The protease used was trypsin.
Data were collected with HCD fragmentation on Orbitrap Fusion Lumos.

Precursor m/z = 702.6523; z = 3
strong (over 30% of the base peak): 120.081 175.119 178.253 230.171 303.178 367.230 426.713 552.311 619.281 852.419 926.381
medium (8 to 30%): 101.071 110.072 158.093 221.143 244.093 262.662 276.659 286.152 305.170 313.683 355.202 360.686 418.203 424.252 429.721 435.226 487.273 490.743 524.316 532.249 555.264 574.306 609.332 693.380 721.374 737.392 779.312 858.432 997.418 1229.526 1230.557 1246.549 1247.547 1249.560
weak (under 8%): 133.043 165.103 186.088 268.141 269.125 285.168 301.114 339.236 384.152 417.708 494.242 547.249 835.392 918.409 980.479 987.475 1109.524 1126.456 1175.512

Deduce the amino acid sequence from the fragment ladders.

The precursor ion at m/z 702.6523 carries charge 3+, so its neutral mass is 2104.935 Da.

The y ions, taken from the C-terminus, build up from water plus a proton (19.018):
y1 175.119: +156.101 = R
y2 303.178: +128.059 = Q
y3 418.203: +115.025 = D
y? 532.249: +114.046 = a mass that would fit N, or G + G
y? 619.281: +87.032 = S
y? 779.312: +160.031 = C(+57.02)
y? 926.381: +147.069 = F
y? 997.418: +71.037 = A
y? 1126.456: +129.038 = E
From the final y ion to the full peptide (MH+): 979.49 = an unassigned stretch

Series: b; read from: N-terminus; start: a proton (1.007):
b1 367.230: +366.223 = H with the terminal +229.16
b2 424.252: +57.022 = G
b3 552.311: +128.059 = Q
b4 609.332: +57.021 = G
b5 737.392: +128.060 = Q
b6 852.419: +115.027 = D
b7 980.479: +128.060 = Q
b8 1109.524: +129.045 = E

Partial sequence: [+229.1629]-HGQGQDQEAFC[+57.0215]S<114.046>DQR.

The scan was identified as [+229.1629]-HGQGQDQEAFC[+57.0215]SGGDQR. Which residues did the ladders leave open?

GG weighs 114.043, for the gap of 114.046.
The peptide's calculated mass is 2104.918 Da.

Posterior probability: 0.99
Ion assignments: {"101.071": "Q immonium", "110.072": "H immonium", "120.081": "F immonium", "133.043": "C(cam) immonium", "158.093": "y1-NH3+", "175.119": "y1+", "186.088": "internal GQ", "230.171": "tag ion", "244.093": "internal QD", "276.659": "b3++", "285.168": "y2-H2O+", "286.152": "y2-NH3+", "301.114": "internal GQD", "303.178": "y2+", "305.170": "b4++", "339.236": "a1+", "360.686": "b5-NH3++", "367.230": "b1+", "417.708": "b6-H2O++", "418.203": "y3+", "424.252": "b2+", "426.713": "b6++", "490.743": "b7++", "524.316": "a3+", "532.249": "y5+", "552.311": "b3+", "555.264": "b8++", "609.332": "b4+", "619.281": "y6+", "737.392": "b5+", "779.312": "y7+", "835.392": "b6-NH3+", "852.419": "b6+", "926.381": "y8+", "980.479": "b7+", "997.418": "y9+", "1109.524": "b8+", "1126.456": "y10+"}